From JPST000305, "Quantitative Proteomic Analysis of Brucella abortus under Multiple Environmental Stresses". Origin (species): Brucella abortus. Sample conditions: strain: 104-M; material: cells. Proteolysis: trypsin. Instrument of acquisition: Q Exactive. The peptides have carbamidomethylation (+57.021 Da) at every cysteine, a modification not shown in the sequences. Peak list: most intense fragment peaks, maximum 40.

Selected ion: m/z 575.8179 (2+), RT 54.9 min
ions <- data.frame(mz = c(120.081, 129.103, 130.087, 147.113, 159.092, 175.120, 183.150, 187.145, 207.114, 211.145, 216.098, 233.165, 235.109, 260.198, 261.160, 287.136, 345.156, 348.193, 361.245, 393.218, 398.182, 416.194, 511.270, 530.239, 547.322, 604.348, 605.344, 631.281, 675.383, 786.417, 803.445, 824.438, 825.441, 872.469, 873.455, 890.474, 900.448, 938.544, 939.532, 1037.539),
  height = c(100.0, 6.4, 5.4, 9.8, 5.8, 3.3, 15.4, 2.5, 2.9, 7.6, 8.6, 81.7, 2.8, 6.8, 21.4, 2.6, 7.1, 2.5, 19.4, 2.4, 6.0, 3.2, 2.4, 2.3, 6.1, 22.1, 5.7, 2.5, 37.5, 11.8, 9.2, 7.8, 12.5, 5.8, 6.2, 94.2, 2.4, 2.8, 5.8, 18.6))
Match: LFSQAGWTLK (secure, 99%)
Theoretical neutral mass: 1149.6182 Da
Matched intensity: 86%
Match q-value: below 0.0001
Protein match: ABC transporter, periplasmic substrate-binding protein, hypothetical (BruAb1_0010, Q57G01)
Taxon: Brucella abortus
Measured neutral mass: 1149.621 Da
Residues the ladder does not order: none
Annotation:
  147.113 y(1)
  260.198 y(2)
  361.245 y(3)
  547.322 y(4)
  604.348 y(5)
  675.383 y(6)
  803.445 y(7)
  890.474 y(8)
  1037.539 y(9)
  261.160 b(2)
  348.193 b(3)
  129.103 y(1)-H2O
  130.087 y(1)-NH3
  786.417 y(7)-NH3
  393.218 y(7)-H2O 2+
  872.469 y(8)-H2O
  873.455 y(8)-NH3
  233.165 a(2)
  207.114 FS-CO internal
  216.098 SQ internal
  235.109 FS internal
  287.136 SQA internal
  345.156 GWT internal
  416.194 AGWT internal
  120.081 imm F
  159.092 imm W